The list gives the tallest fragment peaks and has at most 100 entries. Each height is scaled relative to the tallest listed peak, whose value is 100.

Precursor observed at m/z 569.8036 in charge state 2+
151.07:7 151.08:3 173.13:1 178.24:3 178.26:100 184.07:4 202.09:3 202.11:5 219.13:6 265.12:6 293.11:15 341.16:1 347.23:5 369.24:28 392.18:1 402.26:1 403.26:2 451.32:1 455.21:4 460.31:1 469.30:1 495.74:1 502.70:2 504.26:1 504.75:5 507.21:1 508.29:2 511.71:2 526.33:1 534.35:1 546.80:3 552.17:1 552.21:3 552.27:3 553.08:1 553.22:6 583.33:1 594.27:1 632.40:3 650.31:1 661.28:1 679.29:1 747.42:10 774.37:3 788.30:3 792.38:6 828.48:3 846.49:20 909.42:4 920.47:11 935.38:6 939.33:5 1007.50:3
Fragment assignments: y2 at 219.13, y3 at 347.23, y4 at 460.31, y6 at 632.40, y7 at 747.42, y8 at 846.49, b2 at 293.11, b3 at 392.18, b6 at 679.29, b7 at 792.38, b8 at 920.47, b9 at 1007.50, b9^2 at 504.26, y8-18 at 828.48, b6-18 at 661.28, b7-18 at 774.37, b9-17^2 at 495.74, a2 at 265.12
Peptide call: YEVDATLKSL, probability 99%
Modifications: none
Molecular formula: C51H83N11O18
Share of listed intensity explained: 31%
Cleavages seen: 7 of 9
Protein: Collagen alpha-2(I) chain (COL1A2, P08123)
Precursor neutral mass: 1137.593 Da
Residues whose order the peaks leave open: Y1-E2, A5-T6

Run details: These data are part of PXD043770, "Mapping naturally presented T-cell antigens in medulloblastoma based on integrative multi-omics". The origin of the sample is Homo sapiens. The sample: material: brain tumor tissue; clinical group: medulloblastoma; extract: HLA class I immunoprecipitation (W6/32). The peptides were analyzed without enzymatic digestion. Instrument: Orbitrap Fusion Lumos, CID.